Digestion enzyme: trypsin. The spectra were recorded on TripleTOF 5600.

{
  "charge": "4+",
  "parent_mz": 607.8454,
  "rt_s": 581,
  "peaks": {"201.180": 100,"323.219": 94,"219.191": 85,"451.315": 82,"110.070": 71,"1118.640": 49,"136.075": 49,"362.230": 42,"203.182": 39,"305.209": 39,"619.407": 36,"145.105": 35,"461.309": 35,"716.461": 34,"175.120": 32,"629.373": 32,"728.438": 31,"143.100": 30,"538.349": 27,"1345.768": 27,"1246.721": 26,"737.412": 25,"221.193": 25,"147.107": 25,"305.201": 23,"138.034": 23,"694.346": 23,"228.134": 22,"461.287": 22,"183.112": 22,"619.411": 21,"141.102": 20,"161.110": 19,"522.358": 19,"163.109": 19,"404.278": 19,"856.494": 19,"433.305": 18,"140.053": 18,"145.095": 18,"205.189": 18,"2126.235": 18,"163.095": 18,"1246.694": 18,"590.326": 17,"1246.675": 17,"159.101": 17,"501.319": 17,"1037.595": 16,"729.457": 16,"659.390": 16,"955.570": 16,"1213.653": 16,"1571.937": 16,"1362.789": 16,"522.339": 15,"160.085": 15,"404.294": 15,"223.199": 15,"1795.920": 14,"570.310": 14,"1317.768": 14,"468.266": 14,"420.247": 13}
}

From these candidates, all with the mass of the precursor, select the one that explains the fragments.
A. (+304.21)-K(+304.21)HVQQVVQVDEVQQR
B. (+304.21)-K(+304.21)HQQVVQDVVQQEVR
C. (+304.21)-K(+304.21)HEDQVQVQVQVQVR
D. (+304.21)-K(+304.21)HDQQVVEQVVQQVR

The answer is C. b and y ions with a match: 2 for A, 2 for B, 10 for C and 4 for D.

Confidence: 99%
Explained peaks:
110.07 → immonium H
175.12 → y_1+
420.25 → y_7-NH3++
501.32 → y_4+
629.37 → y_5+
728.44 → y_6+
737.41 → b_7++
856.49 → y_7+
955.57 → y_8+
1118.64 → b_4+
1246.69 → b_5+
1317.77 → a_6+
1345.77 → b_6+